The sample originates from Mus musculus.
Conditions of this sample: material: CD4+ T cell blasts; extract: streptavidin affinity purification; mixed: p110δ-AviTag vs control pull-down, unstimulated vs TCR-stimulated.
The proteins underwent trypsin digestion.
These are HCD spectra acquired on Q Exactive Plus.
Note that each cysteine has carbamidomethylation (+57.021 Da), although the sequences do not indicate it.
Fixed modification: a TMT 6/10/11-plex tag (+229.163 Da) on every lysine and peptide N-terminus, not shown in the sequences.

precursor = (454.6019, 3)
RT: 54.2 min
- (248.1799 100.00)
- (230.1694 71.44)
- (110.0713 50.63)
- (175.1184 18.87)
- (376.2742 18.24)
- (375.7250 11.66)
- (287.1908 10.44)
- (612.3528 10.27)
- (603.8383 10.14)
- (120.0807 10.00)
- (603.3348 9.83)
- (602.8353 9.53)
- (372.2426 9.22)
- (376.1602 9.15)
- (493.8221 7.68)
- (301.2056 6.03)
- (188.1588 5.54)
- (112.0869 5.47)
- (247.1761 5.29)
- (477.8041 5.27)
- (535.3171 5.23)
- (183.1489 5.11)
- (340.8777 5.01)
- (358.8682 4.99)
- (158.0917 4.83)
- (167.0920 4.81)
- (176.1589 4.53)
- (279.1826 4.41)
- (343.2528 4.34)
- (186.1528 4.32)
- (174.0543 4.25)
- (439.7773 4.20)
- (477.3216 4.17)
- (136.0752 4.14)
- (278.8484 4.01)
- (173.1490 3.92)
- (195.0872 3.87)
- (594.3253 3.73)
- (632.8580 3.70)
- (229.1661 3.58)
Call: GPLDKW[+31.9898]R (confidence 30%)
Neutral mass: 1360.784 Da
Annotation: immonium R-NH3 112.0869, y1-NH3 158.0917, y1 175.1184, cleaved tag 230.1694, b1 287.1908, y3(2+) 375.7250, y2-NH3 376.1602, b4 612.3528